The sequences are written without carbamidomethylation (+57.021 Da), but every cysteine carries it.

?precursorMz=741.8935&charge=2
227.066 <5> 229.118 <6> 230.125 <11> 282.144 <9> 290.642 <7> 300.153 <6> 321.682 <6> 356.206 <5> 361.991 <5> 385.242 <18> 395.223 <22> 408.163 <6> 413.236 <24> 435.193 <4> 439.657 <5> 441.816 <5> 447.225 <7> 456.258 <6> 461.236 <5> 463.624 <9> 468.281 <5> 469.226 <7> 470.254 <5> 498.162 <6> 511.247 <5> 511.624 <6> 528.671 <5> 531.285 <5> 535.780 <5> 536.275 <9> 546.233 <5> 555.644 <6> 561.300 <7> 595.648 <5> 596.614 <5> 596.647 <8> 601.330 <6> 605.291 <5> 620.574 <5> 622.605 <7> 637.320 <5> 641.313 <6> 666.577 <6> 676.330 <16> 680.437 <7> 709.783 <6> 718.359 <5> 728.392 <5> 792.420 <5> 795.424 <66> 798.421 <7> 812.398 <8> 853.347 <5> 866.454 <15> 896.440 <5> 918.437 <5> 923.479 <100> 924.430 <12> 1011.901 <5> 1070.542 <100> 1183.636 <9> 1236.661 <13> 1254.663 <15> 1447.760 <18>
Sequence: EVAIFGAASELFTK (near certain)
Elemental formula: C69H107N15O21 | Monoisotopic mass: 1481.7766 Da | Order not fixed by the main ion series: E1-V2, A8-L11, F12-K14
Peak identities:
- 229.12: b2
- 282.14: b3-H2O
- 300.15: b3
- 385.24: a4
- 395.22: y3
- 413.24: b4
- 535.78: y10++
- 795.42: y7
- 866.45: y8
- 923.48: y9
- 1070.54: y10
- 1183.64: y11
- 1236.66: y12-H2O
- 1254.66: y12

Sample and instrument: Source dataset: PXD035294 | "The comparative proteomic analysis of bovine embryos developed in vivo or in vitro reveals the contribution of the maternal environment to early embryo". The sample analysed here came from Bos taurus. The protein sample was treated with trypsin for digestion. Instrument for these spectra: timsTOF.